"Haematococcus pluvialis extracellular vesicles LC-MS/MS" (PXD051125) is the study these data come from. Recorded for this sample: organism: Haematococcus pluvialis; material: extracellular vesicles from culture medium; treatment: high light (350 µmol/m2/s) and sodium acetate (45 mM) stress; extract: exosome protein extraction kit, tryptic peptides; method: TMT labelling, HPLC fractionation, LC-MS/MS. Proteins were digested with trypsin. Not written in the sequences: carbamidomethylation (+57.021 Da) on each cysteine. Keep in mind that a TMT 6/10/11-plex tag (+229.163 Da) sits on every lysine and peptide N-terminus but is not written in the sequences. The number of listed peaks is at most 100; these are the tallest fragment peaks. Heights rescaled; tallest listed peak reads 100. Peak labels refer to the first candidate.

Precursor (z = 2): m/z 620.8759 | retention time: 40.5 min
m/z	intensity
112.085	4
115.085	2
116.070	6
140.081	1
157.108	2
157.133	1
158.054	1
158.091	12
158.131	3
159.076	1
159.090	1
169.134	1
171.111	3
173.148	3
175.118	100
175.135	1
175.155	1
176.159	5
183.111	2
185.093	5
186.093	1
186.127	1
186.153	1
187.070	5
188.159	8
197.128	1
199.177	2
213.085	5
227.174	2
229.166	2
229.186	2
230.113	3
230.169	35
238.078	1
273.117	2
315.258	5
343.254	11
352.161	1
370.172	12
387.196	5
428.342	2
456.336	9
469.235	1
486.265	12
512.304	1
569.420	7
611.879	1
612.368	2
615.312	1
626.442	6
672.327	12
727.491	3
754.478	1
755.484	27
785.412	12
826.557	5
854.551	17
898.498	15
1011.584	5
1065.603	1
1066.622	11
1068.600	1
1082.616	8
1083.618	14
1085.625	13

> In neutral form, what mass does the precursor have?
Neutral mass = 2 × (m/z − 1.00728) = 1239.737 Da.

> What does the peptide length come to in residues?
It contains 9 residues.

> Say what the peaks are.
ion	m/z
y1	175.118
y3	387.196
y4	486.265
y5	615.312
y6	672.327
y7	785.412
y8	898.498
b1	343.254
b2	456.336
b3	569.420
b4	626.442
b5	755.484
b6	854.551
b8	1066.622
y1-H2O	157.108
y1-NH3	158.091
y2-NH3	273.117
y3-NH3	370.172
y4-NH3	469.235
a1	315.258
a2	428.342
a5	727.491
a6	826.557
prec-NH3^2+	612.368
internal GE-CO	159.076
internal VP-CO	169.134
internal LG	171.111
internal PD-CO	185.093
internal GE	187.070
internal VP	197.128
internal LL-CO	199.177
internal PD	213.085
internal LL	227.174
immonium R-NH3	112.085
tag ion	230.169

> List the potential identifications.
LLLGEVPDR (prob. 0.99)

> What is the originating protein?
PCI domain-containing protein (HaLaN_08319, A0A699YTN6, Haematococcus lacustris), residues 135 to 143.

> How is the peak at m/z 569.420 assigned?
At m/z 569.420: b3, corresponding to the first 3 residues (LLL), charge 1+.